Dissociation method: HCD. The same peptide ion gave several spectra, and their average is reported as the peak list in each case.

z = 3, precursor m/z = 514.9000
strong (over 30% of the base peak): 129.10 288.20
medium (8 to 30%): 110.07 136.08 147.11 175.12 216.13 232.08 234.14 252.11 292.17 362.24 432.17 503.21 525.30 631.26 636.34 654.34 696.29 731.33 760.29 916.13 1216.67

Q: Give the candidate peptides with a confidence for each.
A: AC[Carbamidomethyl]RDQEEEYKSK 99%

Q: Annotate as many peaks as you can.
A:
ion	m/z
y1-H2O	129.10
imm(Y)	136.08
y1	147.11
y2-H2O	216.13
b2	232.08
y2	234.14
b4(2+)	252.11
internal YK	292.17
y3	362.24
internal C[Carbamidomethyl]RD	432.17
y4	525.30
b5	631.26
y5-H2O	636.34
y5	654.34
b6	760.29

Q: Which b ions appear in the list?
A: b2, b4, b5 and b6.

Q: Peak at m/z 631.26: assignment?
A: Assignment for m/z 631.26: b5, i.e. the first 5 residues (ACRDQ), charge 1+.

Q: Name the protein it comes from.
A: Keratin, type II cytoskeletal 78 (KRT78, Q8N1N4), residues 189 to 200.

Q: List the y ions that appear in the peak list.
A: y1, y2, y3, y4 and y5.